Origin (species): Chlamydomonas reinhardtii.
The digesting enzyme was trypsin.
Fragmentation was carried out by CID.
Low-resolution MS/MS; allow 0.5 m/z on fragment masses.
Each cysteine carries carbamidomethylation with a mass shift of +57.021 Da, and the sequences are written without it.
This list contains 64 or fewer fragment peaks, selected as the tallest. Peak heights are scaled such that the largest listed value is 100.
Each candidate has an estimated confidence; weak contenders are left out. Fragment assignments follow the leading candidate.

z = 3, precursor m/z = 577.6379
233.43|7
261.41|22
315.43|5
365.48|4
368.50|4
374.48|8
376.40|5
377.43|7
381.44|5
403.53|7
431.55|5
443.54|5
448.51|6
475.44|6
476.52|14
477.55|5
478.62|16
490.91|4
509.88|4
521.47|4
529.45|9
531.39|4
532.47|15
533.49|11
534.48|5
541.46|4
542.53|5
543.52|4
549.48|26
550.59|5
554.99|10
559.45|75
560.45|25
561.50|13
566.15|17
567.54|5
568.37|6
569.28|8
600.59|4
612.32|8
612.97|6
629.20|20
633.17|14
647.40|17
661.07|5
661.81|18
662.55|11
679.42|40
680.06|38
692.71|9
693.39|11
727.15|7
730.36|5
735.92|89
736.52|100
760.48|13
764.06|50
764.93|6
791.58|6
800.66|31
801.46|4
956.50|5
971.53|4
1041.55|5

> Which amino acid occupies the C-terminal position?
Residue: arginine (R).

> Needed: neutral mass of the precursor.
1729.892 Da, which is the difference m/z − 1.00728 multiplied by 3.

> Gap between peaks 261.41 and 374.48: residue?
The gap comes to 113.07. The residue that fits is leucine or isoleucine (L/I), residue mass 113.08.

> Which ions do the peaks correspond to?
403.53 is y3 +IDR, 532.47 is y4 +E, 647.40 is y5 +D, 760.48 is y6 +L, 1041.55 is y9 +PLA, 521.47 is y9^2, 629.20 is y11^2 +SK, 679.42 is y12^2 +T, 735.92 is y13^2 +I, 800.66 is y14^2 +E, 261.41 is b2 +ME, 374.48 is b3 +I, 475.44 is b4 +T, 971.53 is b9, 600.59 is b11^2 +LD, 662.55 is a6

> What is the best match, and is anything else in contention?
MEITSKPLALDEIDR (99%)

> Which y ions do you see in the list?
y3, y4, y5, y6, y9, y11, y12, y13 and y14.

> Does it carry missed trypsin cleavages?
Zero.